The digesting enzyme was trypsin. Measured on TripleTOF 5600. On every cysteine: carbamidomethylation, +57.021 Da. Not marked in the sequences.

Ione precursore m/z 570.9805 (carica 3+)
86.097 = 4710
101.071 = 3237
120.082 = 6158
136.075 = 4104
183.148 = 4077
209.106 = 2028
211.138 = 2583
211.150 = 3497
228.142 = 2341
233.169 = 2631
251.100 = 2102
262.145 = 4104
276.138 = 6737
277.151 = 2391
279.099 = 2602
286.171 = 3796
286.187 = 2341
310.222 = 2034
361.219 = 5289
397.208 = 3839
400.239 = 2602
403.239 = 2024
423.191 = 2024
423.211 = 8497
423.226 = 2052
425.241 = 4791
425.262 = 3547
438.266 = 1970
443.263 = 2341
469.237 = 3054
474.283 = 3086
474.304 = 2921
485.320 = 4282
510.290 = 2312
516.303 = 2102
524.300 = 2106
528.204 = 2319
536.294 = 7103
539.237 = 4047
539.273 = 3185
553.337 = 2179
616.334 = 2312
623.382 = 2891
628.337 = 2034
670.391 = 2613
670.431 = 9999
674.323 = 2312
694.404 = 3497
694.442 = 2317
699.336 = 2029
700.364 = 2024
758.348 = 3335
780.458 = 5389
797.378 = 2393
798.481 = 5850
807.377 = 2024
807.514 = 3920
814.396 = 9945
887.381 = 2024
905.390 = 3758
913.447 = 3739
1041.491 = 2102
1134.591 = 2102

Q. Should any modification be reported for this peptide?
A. No.

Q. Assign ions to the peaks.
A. y2 +DK = 262.145, y4 +IV = 474.283, y5 2+ +P = 286.171, y6 +V = 670.431, y7 +Q = 798.481, b2 +FQ = 276.138, b3 +F = 423.211, b4 +L = 536.294, b5 +Y = 699.336, b6 +D = 814.396, b7 +V = 913.447, b8 +Q = 1041.491, y5-H2O = 553.337, y7-H2O = 780.458, internal-PIVD = 425.241, imm. L/I = 86.097, imm. Q = 101.071, imm. F = 120.082, imm. Y = 136.075

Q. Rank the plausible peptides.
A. FQFLYDVQVPIVDK
Estimated confidence: 99%

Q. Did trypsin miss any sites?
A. It has none.

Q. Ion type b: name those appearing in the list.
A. b2, b3, b4, b5, b6, b7 and b8.

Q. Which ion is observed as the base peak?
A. At m/z 670.431: y6, corresponding to the last 6 residues (VPIVDK), charge 1+.

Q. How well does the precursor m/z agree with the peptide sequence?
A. Taking 570.9749 as the calculated m/z, the error equals +9.8 ppm.